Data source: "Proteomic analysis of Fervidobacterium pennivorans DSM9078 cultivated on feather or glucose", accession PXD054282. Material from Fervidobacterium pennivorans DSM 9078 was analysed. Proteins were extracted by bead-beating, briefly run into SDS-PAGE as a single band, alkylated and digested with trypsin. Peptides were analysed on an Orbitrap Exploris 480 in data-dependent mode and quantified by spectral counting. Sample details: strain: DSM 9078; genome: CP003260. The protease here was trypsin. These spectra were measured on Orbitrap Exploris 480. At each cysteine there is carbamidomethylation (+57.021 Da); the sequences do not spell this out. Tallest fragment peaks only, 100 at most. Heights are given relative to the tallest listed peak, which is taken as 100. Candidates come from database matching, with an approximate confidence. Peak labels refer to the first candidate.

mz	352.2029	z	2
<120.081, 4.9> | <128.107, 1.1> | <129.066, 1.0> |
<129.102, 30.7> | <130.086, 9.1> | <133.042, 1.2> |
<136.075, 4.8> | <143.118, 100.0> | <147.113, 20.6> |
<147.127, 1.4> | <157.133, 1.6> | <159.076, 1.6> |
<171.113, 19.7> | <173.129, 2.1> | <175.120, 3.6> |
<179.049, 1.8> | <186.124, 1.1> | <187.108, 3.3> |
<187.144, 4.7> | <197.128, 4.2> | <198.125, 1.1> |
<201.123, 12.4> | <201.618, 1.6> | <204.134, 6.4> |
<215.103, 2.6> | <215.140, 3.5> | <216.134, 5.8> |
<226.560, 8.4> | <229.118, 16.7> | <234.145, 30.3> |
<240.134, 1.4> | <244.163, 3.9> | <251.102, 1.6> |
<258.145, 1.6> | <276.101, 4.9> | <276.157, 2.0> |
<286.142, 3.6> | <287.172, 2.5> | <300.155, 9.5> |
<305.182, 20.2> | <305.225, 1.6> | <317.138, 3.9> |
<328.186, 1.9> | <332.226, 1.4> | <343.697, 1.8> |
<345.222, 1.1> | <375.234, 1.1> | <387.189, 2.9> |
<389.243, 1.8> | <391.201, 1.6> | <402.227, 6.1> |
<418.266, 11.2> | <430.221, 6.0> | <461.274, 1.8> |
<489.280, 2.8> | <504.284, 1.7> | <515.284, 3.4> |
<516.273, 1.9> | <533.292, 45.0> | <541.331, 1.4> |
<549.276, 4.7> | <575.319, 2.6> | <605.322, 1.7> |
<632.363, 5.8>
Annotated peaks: 147.11 = y1, 234.15 = y2, 305.18 = y3, 418.27 = y4, 533.29 = y5, 632.36 = y6, 171.11 = b2, 286.14 = b3, 129.10 = y1-H2O, 130.09 = y1-NH3, 216.13 = y2-H2O, 287.17 = y3-H2O, 201.12 = y4-NH3^2+, 515.28 = y5-H2O, 143.12 = a2, 258.15 = a3, 159.08 = internal-AS, 187.11 = internal-VD-CO, 215.10 = internal-VD, 229.12 = internal-DL, 300.16 = internal-DLA, 328.19 = internal-VDL, 387.19 = internal-DLAS
Sequences that fit:
1. AVDLASK (0.99)
PTMs: none | Mass error: +0.1 ppm | From protein: Coenzyme A biosynthesis bifunctional protein CoaBC (coaBC, H9UDH5) | Residues: 16-22 | Organism: Fervidobacterium pennivorans | Stretches of unproven order: none